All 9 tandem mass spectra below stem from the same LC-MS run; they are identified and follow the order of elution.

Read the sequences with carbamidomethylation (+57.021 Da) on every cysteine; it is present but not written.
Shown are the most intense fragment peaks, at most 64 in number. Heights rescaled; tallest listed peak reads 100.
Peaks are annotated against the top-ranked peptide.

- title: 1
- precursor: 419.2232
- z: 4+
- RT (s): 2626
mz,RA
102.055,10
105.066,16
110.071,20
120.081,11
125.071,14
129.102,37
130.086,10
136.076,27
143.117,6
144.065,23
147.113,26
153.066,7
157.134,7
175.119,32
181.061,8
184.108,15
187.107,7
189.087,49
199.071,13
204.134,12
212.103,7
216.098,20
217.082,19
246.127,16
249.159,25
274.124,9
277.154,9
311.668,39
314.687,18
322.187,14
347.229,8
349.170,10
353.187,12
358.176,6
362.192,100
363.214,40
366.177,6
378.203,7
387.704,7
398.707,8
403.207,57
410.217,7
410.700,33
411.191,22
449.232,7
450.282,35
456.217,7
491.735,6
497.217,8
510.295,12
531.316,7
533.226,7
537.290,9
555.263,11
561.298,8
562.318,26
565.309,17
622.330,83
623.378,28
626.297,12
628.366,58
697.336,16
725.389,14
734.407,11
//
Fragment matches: 175.119 y1, 555.263 y4, 626.297 y5, 697.336 y6, 349.170 y6^2, 398.707 y7^2, 456.217 y8^2, 491.735 y9^2, 450.282 b4, 125.071 b2-17^2, 102.055 immonium E, 110.071 immonium H
Match: KHALLEADVAAHQDR
Conf.: probable, 90%
Molecular formula: C71H116N24O23
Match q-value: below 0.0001

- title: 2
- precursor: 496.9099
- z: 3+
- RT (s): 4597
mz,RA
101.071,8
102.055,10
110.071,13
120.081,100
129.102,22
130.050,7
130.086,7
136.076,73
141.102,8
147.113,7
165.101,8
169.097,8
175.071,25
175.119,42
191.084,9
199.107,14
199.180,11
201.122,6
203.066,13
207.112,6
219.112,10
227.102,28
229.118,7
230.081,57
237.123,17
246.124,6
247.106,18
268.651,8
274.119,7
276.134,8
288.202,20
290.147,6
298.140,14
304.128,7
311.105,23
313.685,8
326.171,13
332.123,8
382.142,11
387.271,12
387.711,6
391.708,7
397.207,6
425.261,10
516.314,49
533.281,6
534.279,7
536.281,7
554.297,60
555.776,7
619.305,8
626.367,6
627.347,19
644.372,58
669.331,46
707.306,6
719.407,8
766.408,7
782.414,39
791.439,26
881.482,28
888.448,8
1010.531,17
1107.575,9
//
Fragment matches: 175.119 y1, 288.202 y2, 425.261 y3, 669.331 y5, 782.414 y6, 391.708 y6^2, 881.482 y7, 1010.531 y8, 1107.575 y9, 311.105 b2, 382.142 b3, 707.306 b6, 268.651 y4-18^2, 247.106 b2-64, 298.140 internal APE, 326.171 internal PEV, 397.207 internal APEV, 102.055 immonium E, 110.071 immonium H, 136.076 immonium Y
Match: YM(+15.99)APEVLDEHIR
Conf.: secure, 99%
Molecular formula: C65H101N17O21S
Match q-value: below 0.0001
Further peaks fit a co-eluting peptide: DSFQEVLR/2 at m/z 497.25, with 203.066 b2, 387.271 y3, 516.314 y4, 644.372 y5, 791.439 y6

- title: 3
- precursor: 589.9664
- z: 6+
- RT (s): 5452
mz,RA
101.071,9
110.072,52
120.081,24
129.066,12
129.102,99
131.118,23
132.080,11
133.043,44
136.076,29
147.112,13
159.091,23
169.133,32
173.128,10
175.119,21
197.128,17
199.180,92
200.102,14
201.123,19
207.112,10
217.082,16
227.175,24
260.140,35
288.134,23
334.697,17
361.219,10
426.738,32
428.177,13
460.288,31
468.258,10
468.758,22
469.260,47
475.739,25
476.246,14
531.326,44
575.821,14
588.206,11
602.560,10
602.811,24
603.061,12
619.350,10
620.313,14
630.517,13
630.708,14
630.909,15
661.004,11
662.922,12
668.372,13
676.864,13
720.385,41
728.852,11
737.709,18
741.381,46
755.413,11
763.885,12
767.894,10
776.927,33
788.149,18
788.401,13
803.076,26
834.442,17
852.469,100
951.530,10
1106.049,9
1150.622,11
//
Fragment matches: 175.119 y1, 361.219 y3, 460.288 y4, 531.326 y5, 334.697 y6^2, 755.413 y7, 852.469 y8, 426.738 y8^2, 951.530 y9, 1150.622 y11, 575.821 y11^2, 661.004 y17^3, 1106.049 y19^2, 737.709 y19^3, 803.076 y21^3, 227.175 b2, 199.180 a2, 169.133 internal PV-28, 173.128 internal VT-28, 197.128 internal PV, 200.102 internal AQ, 201.123 internal VT, 260.140 internal TW-28, 288.134 internal TW, 428.177 internal PDNT, 101.071 immonium Q, 110.072 immonium H, 133.043 immonium C(cam), 136.076 immonium Y, 159.091 immonium W
Match: LLCPDNTWKPVTEYKECHLAQVPSHAVVSR
Conf.: probable, 90%
Molecular formula: C156H244N44O46S2
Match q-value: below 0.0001

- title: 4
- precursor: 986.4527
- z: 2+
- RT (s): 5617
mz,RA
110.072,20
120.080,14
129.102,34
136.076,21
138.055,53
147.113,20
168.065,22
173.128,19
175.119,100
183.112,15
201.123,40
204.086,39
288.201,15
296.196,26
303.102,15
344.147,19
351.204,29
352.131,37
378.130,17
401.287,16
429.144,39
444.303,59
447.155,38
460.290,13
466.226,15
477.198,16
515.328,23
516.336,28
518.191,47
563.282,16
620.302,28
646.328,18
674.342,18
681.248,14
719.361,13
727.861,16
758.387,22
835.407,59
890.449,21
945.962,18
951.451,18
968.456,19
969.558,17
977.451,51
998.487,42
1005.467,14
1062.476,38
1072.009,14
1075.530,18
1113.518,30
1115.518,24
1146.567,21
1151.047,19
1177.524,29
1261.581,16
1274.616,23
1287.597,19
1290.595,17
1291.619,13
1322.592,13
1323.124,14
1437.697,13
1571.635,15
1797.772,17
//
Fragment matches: 175.119 y1, 444.303 y3, 646.328 y13^2, 727.861 y14^2, 835.407 y17^2, 303.102 b2, 447.155 b4, 518.191 b5, 681.248 b6, 1797.772 b18, 890.449 y8-17, 1075.530 y10-17, 1146.567 y11-17, 1274.616 y13-17, 1437.697 y14-17, 429.144 b4-18, 977.451 prec-18^2, 120.080 immonium F, 136.076 immonium Y
Match: (+42.01)-MESGAYGAANAGGSFDLRR
Conf.: probable, 90%
Molecular formula: C82H126N26O29S
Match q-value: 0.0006

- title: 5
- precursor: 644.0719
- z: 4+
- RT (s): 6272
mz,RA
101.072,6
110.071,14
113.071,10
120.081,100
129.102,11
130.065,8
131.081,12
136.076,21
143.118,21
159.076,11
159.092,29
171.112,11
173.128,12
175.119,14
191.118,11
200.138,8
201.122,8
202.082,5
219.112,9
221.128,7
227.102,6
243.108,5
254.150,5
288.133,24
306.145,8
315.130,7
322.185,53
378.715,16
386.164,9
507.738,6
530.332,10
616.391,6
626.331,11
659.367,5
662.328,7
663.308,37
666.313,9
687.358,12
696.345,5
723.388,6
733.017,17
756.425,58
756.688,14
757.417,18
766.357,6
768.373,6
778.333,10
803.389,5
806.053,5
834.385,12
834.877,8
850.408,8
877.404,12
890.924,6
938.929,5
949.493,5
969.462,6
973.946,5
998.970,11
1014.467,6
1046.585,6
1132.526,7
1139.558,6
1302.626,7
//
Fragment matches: 175.119 y1, 530.332 y4, 659.367 y5, 756.425 y6, 378.715 y6^2, 171.112 b2, 1139.558 b11, 1302.626 b12, 254.150 b3-18, 143.118 a2, 101.072 immonium Q, 136.076 immonium Y, 159.092 immonium W
Match: AVTELGRPDAEYWNSQPEILER
Conf.: probable, 90%
Molecular formula: C113H173N31O38
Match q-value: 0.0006

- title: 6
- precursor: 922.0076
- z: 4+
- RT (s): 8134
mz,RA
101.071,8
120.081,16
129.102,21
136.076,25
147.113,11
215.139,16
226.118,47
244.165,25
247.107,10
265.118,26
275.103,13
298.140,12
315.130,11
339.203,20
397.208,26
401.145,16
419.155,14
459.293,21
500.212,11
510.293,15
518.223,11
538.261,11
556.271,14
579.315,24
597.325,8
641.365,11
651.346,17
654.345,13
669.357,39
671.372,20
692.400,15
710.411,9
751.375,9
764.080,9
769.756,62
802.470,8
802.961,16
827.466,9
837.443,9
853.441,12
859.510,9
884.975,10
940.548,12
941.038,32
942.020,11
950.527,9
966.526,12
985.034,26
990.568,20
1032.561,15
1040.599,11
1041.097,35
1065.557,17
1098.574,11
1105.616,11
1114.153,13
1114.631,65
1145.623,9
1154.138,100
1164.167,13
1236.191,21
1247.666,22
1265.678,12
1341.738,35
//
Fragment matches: 147.113 y1, 244.165 y2, 459.293 y4, 1341.738 y13, 671.372 y13^2, 827.466 y16^2, 884.975 y17^2, 985.034 y19^2, 1154.138 y22^2, 769.756 y22^3, 315.130 b4, 556.271 b7, 669.357 b8, 837.443 b10, 950.527 b11, 1065.557 b12, 1265.678 b14, 129.102 y1-18, 1032.561 y20-18^2, 1145.623 y22-17^2, 538.261 b7-18, 651.346 b8-18, 1247.666 b14-18, 101.071 a2, 641.365 a8, 226.118 internal PQ, 339.203 internal IPQ, 397.208 internal PALD, 510.293 internal PALDL, 597.325 internal PALDLS, 654.345 internal PQLSLD
Match: GAGEAGLLPALDLSIPQLSLDAQLPSGKVEVADSKPK
Conf.: probable, 90%
Molecular formula: C163H274N42O54
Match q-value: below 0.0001

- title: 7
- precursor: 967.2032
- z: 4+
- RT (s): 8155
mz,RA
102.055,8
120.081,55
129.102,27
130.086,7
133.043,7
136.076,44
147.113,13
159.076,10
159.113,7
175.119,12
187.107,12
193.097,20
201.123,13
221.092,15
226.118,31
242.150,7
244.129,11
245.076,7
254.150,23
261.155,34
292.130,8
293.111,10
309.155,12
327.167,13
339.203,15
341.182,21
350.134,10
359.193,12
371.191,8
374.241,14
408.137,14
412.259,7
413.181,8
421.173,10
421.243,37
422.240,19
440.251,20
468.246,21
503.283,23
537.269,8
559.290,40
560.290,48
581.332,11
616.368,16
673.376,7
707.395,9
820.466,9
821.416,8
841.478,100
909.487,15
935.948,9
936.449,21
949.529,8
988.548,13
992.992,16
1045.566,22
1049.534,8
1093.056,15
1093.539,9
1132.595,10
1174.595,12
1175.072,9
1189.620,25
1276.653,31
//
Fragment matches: 147.113 y1, 261.155 y2, 374.241 y3, 503.283 y4, 616.368 y5, 841.478 y7, 421.243 y7^2, 988.548 y8, 1045.566 y9, 1132.595 y10, 1189.620 y11, 159.076 b2, 359.193 b4, 1276.653 b13, 129.102 y1-18, 130.086 y1-17, 244.129 y2-17, 254.150 b3-18, 341.182 b4-18, 440.251 b5-18, 159.113 internal SV-28, 187.107 internal SV, 201.123 internal IS, 226.118 internal PQ, 242.150 internal QI, 245.076 internal DE, 292.130 internal SGF, 293.111 internal EY, 339.203 internal PQI, 371.191 internal QIE, 408.137 internal YDE, 468.246 internal PQIE, 581.332 internal PQIEI, 102.055 immonium E, 120.081 immonium F, 136.076 immonium Y
Match: GTISVGVDATDLFDRYDEEYEDVSGSGFPQIEINK
Conf.: probable, 90%
Molecular formula: C169H253N41O63
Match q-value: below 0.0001

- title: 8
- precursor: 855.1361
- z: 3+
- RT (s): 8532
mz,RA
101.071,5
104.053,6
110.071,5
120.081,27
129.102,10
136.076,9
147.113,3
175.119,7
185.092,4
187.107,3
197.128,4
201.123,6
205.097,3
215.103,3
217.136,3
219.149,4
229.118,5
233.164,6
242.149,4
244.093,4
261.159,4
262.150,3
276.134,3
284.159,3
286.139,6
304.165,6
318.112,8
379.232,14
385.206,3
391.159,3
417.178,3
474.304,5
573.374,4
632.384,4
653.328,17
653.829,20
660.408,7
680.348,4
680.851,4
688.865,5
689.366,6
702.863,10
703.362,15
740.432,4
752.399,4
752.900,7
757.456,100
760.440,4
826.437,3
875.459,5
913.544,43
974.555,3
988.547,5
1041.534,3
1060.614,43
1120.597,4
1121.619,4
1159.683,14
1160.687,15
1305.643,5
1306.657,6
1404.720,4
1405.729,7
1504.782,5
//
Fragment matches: 175.119 y1, 262.150 y2, 474.304 y4, 573.374 y5, 660.408 y6, 757.456 y7, 379.232 y7^2, 913.544 y9, 1060.614 y10, 1159.683 y11, 129.102 b2^2, 632.384 b5, 760.440 b6, 875.459 b7, 988.547 b8, 1305.643 b11, 653.328 b11^2, 1404.720 b12, 702.863 b12^2, 752.399 b13^2, 740.432 y7-17, 185.092 internal PS, 187.107 internal SV, 197.128 internal VP, 201.123 internal DL-28, 205.097 internal FG, 215.103 internal DV, 229.118 internal DL, 233.164 internal LF-28, 244.093 internal QD, 261.159 internal LF, 276.134 internal FQ, 284.159 internal VPS, 286.139 internal ADV, 304.165 internal VFG, 318.112 internal MAD, 385.206 internal ADVV, 391.159 internal FQD, 417.178 internal MADV, 101.071 immonium Q, 104.053 immonium M, 120.081 immonium F, 653.829 b11^2+i, 703.362 b12^2+i, 752.900 b13^2+i, 1160.687 y11+i, 1306.657 b11+i, 1405.729 b12+i
Match: KKDLFQDLMADVVFGVPSVIVSR
Conf.: secure, 99%
Molecular formula: C117H191N29O33S
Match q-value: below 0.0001

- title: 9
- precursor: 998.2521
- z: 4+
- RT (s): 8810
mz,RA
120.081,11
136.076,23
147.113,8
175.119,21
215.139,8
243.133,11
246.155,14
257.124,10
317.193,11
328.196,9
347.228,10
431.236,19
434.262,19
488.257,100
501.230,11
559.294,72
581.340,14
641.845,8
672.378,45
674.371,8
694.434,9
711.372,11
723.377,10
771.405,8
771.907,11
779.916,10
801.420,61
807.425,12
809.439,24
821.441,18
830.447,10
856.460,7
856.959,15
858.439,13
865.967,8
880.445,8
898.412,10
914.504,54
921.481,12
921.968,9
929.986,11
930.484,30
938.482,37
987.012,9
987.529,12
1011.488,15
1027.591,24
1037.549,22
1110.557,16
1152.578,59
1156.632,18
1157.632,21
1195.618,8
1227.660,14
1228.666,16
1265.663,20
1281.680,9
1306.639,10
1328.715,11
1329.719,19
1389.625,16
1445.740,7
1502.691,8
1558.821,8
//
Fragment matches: 147.113 y1, 347.228 y3, 434.262 y4, 809.439 y7, 938.482 y8, 1037.549 y9, 1152.578 y10, 1265.663 y11, 1329.719 y24^2, 501.230 b5, 711.372 b7, 858.439 b8, 1389.625 b13, 1502.691 b14, 1306.639 b24^2, 120.081 immonium F, 136.076 immonium Y
Match: TGIDNPIFDTEEGIVLESPHYAVNILDVEDLFSSLK
Conf.: probable, 90%
Molecular formula: C180H277N41O61
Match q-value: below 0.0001

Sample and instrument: Organism of origin: Mus musculus. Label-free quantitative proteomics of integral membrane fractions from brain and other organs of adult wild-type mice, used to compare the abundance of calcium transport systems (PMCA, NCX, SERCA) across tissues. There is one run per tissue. Sample details: genotype: wild type; material: lung; extract: integral membrane fraction (carbonate-extracted); time: adult. Proteins were proteolysed with trypsin.